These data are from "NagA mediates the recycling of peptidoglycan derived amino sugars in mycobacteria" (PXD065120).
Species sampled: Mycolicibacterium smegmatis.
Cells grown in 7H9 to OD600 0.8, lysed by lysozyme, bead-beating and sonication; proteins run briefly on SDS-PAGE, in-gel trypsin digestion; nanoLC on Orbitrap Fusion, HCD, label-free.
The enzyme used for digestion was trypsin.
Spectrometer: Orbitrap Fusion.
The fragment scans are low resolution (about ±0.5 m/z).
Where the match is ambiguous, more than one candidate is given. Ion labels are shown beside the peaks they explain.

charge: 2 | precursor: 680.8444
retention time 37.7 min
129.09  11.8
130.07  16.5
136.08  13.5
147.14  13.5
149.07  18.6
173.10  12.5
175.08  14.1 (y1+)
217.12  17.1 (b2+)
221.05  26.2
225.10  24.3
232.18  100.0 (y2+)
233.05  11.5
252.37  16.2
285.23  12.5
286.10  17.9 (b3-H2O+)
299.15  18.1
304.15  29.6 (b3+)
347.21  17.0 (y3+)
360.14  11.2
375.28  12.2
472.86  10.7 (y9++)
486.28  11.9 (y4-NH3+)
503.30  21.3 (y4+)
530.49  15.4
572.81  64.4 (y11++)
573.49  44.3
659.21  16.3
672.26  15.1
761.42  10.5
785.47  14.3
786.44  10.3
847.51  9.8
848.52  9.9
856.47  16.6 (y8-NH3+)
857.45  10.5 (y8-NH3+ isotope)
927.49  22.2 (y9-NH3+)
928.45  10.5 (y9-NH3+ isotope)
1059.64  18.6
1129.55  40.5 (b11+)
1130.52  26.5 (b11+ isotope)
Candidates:
#1 TDSIAAALDRDGR | 0.99
Mods: none
Theoretical neutral mass: 1359.6743 Da
Share of listed intensity explained: 53%
Cleavages seen: 7 of 12
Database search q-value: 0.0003
Source protein: Glycerol kinase (glpK, I7GG85)
Species: Mycolicibacterium smegmatis